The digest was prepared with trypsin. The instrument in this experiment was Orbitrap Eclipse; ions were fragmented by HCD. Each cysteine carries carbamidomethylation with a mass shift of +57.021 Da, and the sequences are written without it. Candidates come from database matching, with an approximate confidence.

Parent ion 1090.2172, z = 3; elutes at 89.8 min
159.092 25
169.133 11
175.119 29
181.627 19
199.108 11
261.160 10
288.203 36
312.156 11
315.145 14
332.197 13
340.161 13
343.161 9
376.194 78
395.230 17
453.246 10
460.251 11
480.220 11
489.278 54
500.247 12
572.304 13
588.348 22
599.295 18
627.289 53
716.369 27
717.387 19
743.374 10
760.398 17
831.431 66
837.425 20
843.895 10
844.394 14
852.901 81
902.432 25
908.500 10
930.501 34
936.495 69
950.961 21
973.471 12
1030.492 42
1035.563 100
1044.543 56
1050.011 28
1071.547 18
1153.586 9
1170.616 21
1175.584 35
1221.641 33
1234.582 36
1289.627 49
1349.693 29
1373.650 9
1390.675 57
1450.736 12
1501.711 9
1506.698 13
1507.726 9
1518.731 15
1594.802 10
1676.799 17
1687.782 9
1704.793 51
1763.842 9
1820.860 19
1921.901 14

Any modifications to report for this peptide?
None.

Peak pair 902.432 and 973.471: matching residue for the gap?
Gap 71.039: alanine (A), residue mass 71.037.

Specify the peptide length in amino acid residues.
It contains 32 residues.

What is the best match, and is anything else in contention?
FLAVSQNPVDVPTPVPTGSQGFGAADQQGDLR, 0.99

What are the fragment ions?
852.901 is y17(2+), 1704.793 is y17, 1030.492 is y10, 1234.582 is y12, 288.203 is y2, 175.119 is y1, 1050.011 is y21(2+), 716.369 is y6, 902.432 is y8, 950.961 is y19(2+), 1170.616 is b11, 1071.547 is b10, 760.398 is b7, 395.230 is internal-VPTP, 844.394 is y17-NH3(2+), 340.161 is internal-QNP, 332.197 is b3, 1506.698 is y15, 973.471 is y9, 460.251 is y4, 312.156 is internal-PVD, 843.895 is y17-H2O(2+), 743.374 is b7-NH3, 261.160 is b2, 1687.782 is y17-NH3, 1153.586 is b11-NH3
Probably mixed in: LNDHFPLVVWQTGSGTQTNMNVNEVISNR [z=3] - 343.161 is b3, 376.194 is y3, 480.220 is b4, 489.278 is y4, 588.348 is y5, 627.289 is b5, 717.387 is y6, 831.431 is y7, 837.425 is b7, 930.501 is y8, 936.495 is b8, 1035.563 is b9, 1044.543 is y9, 1175.584 is y10, 1221.641 is b10, 1289.627 is y11, 1349.693 is b11, 1390.675 is y12, 1518.731 is y13, 1594.802 is b14, 1676.799 is y15, 1763.842 is y16, 1820.860 is y17, 1921.901 is y18